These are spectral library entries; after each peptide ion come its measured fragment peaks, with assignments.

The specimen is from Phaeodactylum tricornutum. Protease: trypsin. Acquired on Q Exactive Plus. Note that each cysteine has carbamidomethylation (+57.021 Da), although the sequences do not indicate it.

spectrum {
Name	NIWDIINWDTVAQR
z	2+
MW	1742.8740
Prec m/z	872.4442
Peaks
mz=120.081 ab=18
mz=129.102 ab=12
mz=130.065 ab=5
mz=136.075 ab=10
mz=141.102 ab=7
mz=143.117 ab=4
mz=147.113 ab=3
mz=155.118 ab=9
mz=159.091 ab=37 ann=imm. W
mz=170.060 ab=2
mz=175.119 ab=23 ann=y1
mz=183.112 ab=13 ann=TV-H2O internal
mz=183.148 ab=7
mz=199.180 ab=5
mz=200.139 ab=100 ann=a2
mz=201.123 ab=6 ann=TV internal
mz=211.143 ab=5
mz=215.138 ab=2
mz=228.134 ab=54 ann=b2
mz=229.117 ab=3 ann=DI internal
mz=261.123 ab=5
mz=285.086 ab=6
mz=289.117 ab=7
mz=296.196 ab=4
mz=302.113 ab=29 ann=WD internal
mz=303.177 ab=7 ann=y2
mz=304.128 ab=8
mz=341.218 ab=2 ann=IIN internal
mz=343.161 ab=2
mz=357.185 ab=4 ann=y3-NH3
mz=369.190 ab=4
mz=374.213 ab=18 ann=y3
mz=375.166 ab=7
mz=387.198 ab=2
mz=388.186 ab=3
mz=414.213 ab=13 ann=b3
mz=415.196 ab=19 ann=IWD internal
mz=425.182 ab=5
mz=456.244 ab=2 ann=DIIN internal
mz=473.282 ab=8 ann=y4
mz=501.228 ab=4
mz=512.212 ab=6 ann=b4-NH3
mz=529.239 ab=33 ann=b4
mz=574.329 ab=35 ann=y5
mz=597.298 ab=2
mz=614.325 ab=8 ann=a5
mz=625.294 ab=5 ann=b5-NH3
mz=642.322 ab=10 ann=b5
mz=689.356 ab=25 ann=y6
mz=713.382 ab=3
mz=717.926 ab=6
mz=875.435 ab=26 ann=y7
mz=972.451 ab=7 ann=y8-NH3
mz=989.477 ab=68 ann=y8
mz=1000.446 ab=2
mz=1020.550 ab=8
mz=1085.533 ab=6 ann=y9-NH3
mz=1102.563 ab=54 ann=y9
mz=1113.546 ab=4
mz=1147.588 ab=4
mz=1215.647 ab=22 ann=y10
mz=1313.659 ab=5
mz=1330.673 ab=27 ann=y11
mz=1516.749 ab=25 ann=y12
}
P(correct): 99%

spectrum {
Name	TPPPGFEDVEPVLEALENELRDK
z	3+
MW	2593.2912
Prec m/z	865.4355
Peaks
mz=183.112 ab=8
mz=183.148 ab=12
mz=185.128 ab=8 ann=AL internal
mz=197.127 ab=25 ann=PV internal
mz=199.107 ab=33 ann=b2
mz=199.180 ab=9
mz=200.138 ab=18
mz=201.086 ab=21 ann=EA internal
mz=201.122 ab=20 ann=VE-CO internal
mz=211.143 ab=11
mz=215.137 ab=12 ann=LE-CO internal
mz=223.106 ab=23
mz=227.173 ab=10
mz=228.133 ab=20
mz=229.117 ab=11 ann=VE internal
mz=243.132 ab=10 ann=LE internal
mz=251.101 ab=30
mz=278.147 ab=11 ann=b3-H2O
mz=296.158 ab=11 ann=b3
mz=312.152 ab=9
mz=341.217 ab=16
mz=364.184 ab=25
mz=439.253 ab=9 ann=EPVL internal
mz=531.322 ab=55 ann=y4
mz=591.310 ab=10
mz=630.393 ab=10
mz=759.437 ab=9
mz=761.362 ab=10
mz=763.401 ab=9 ann=y13^2
mz=767.380 ab=9
mz=770.370 ab=8
mz=770.873 ab=11
mz=774.397 ab=31 ann=y6
mz=779.384 ab=9
mz=799.400 ab=36 ann=y21^3
mz=827.904 ab=12
mz=829.413 ab=11
mz=831.750 ab=10 ann=y22^3
mz=846.461 ab=19
mz=871.371 ab=48
mz=903.448 ab=36 ann=y7
mz=930.459 ab=9
mz=968.435 ab=10
mz=994.462 ab=10
mz=1016.525 ab=33 ann=y8
mz=1067.508 ab=24
mz=1069.476 ab=34 ann=b10
mz=1087.573 ab=37 ann=y9
mz=1126.041 ab=10
mz=1134.548 ab=9
mz=1150.078 ab=10 ann=y20^2
mz=1150.576 ab=28
mz=1151.061 ab=19
mz=1190.093 ab=24 ann=y21-NH3^2
mz=1198.600 ab=100 ann=y21^2
mz=1216.618 ab=31 ann=y10
mz=1329.700 ab=11 ann=y11
mz=1330.695 ab=12 ann=y11+i
mz=1442.672 ab=10
mz=1443.691 ab=11
mz=1525.807 ab=31 ann=y13
mz=1539.752 ab=10
mz=1540.740 ab=18
mz=1753.933 ab=9 ann=y15
}
P(correct): 99%